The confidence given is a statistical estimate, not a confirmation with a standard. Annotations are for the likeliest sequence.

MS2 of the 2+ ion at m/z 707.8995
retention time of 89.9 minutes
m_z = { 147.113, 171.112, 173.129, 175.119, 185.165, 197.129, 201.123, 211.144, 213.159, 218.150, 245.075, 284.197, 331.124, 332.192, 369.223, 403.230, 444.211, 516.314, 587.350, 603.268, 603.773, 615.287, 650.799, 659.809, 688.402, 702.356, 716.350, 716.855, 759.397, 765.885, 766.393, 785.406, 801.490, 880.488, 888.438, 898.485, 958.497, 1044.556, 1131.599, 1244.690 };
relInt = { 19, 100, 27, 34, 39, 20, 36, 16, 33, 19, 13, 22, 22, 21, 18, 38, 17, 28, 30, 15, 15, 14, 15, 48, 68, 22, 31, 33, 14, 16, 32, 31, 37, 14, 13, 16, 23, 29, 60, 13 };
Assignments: 147.113 (y1); 218.150 (y2); 332.192 (y3); 403.230 (y4); 516.314 (y5); 587.350 (y6); 688.402 (y7); 801.490 (y8); 1131.599 (y11); 1244.690 (y12); 171.112 (b2); 284.197 (b3); 201.123 (y2-NH3); 185.165 (internal VL-CO); 213.159 (internal VL); 331.124 (internal SDQ); 444.211 (internal LSDQ)
First choice: AVLSDQLTALANAK
Est. probability: 99%
Other possibilities: none found
Chemical formula: C61H107N17O21 | Calculated monoisotopic mass: 1413.7827 Da | Precursor mass error: +1.2 ppm | Intensity explained: 54% | Bond coverage: 10 of 13 | From protein: sulfate adenylyltransferase (cysN, Q1LJJ1) | Location: 36-49 | Protein's organism: Cupriavidus metallidurans

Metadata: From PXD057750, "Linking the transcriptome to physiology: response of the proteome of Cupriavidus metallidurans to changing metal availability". The sample originates from Cupriavidus metallidurans CH34. Sample conditions: medium: Tris-buffered mineral salt medium with sodium gluconate. Proteins were subjected to digestion with trypsin. The instrument in this experiment was Orbitrap Exploris 480; ions were fragmented by HCD.